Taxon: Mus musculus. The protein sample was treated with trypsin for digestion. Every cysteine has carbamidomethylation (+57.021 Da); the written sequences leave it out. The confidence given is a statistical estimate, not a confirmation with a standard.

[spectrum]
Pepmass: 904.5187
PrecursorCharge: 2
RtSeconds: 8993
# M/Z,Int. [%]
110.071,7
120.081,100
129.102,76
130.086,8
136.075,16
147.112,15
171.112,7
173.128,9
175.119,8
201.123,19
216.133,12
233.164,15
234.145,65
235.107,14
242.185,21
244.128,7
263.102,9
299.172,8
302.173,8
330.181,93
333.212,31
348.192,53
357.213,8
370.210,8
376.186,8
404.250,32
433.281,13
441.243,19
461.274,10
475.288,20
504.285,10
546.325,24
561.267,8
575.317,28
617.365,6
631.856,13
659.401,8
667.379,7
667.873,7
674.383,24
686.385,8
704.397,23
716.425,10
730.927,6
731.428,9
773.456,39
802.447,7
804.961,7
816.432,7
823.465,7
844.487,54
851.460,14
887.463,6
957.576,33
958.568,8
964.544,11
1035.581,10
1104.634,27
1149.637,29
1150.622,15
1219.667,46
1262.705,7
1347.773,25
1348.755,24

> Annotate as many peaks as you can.
147.11 [y1 +K], 234.15 [y2 +S], 333.21 [y3 +V], 404.25 [y4 +A], 475.29 [y5 +A], 546.33 [y6 +A], 659.40 [y7 +I], 716.43 [y8 +G], 773.46 [y9 +G], 844.49 [y10 +A], 957.58 [y11 +L], 1104.63 [y12 +F], 1219.67 [y13 +D], 1347.77 [y14 +K], 674.38 [y14++], 730.93 [y15++ +L], 201.12 [b2 +LS], 348.19 [b3 +F], 461.27 [b4 +L], 704.40 [b6 +KD], 851.46 [b7 +F], 964.54 [b8 +L], 1035.58 [b9 +A], 1149.64 [b11 +GG], 575.32 [b11++], 1262.71 [b12 +I], 631.86 [b12++], 667.38 [b13++ +A], 129.10 [y1-H2O], 130.09 [y1-NH3], 216.13 [y2-H2O], 330.18 [b3-H2O], 686.39 [b6-H2O], 173.13 [a2], 433.28 [a4], 823.47 [a7], 171.11 [int(GI)], 235.11 [int(SF)], 242.19 [int(LK)], 244.13 [int(KD)], 263.10 [int(DF)], 299.17 [int(LAGG)], 357.21 [int(LKD)], 376.19 [int(DFL)], 120.08 [F immonium], 731.43 [y15++ iso1]

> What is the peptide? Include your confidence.
LSFLKDFLAGGIAAAVSK
Estimated probability: 99%
Lower-ranked matches: none

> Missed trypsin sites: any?
The number of missed sites is 1: after K5.

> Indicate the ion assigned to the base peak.
Ion: F immonium. m/z: 120.081. Corresponds to the immonium ion of phenylalanine.

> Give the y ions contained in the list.
y1, y2, y3, y4, y5, y6, y7, y8, y9, y10, y11, y12, y13, y14 and y15.